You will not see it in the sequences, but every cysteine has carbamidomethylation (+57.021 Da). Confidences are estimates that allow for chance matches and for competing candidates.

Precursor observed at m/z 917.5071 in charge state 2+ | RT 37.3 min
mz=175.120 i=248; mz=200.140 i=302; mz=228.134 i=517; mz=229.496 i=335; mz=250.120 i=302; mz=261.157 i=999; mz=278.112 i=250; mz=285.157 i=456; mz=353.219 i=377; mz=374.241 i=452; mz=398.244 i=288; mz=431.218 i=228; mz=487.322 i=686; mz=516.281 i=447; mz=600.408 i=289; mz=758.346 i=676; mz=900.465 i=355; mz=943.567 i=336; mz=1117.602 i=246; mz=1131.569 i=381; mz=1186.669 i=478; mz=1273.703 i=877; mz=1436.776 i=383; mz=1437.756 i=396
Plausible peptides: {"LGLNYSNETEILLLNK": "probable"}
Modifications: none
Chemical formula: C82H136N20O27
Theoretical neutral mass: 1832.9884 Da
Error: +6.1 ppm
Bond coverage: 8 of 15
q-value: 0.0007
Neutral mass: 1833.000 Da
Assigned peaks:
mz,ion
261.157,y2 +NK
374.241,y3 +L
487.322,y4 +L
600.408,y5 +L
943.567,y8 +TEI
1186.669,y10 +NE
1273.703,y11 +S
1436.776,y12 +Y
398.244,b4
200.140,LN-CO internal
228.134,LN internal
250.120,NY-CO internal
278.112,NY internal
285.157,GLN internal

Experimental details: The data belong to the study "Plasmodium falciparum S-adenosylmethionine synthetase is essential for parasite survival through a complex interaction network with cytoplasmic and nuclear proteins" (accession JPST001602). The sample: organism: Plasmodium falciparum; strain: NF54; extract: streptavidin pull-down of biotinylated proteins; method: nanoLC-MS/MS Orbitrap Exploris 480 DDA positive mode. The sample was digested using trypsin. Fragmentation method: HCD.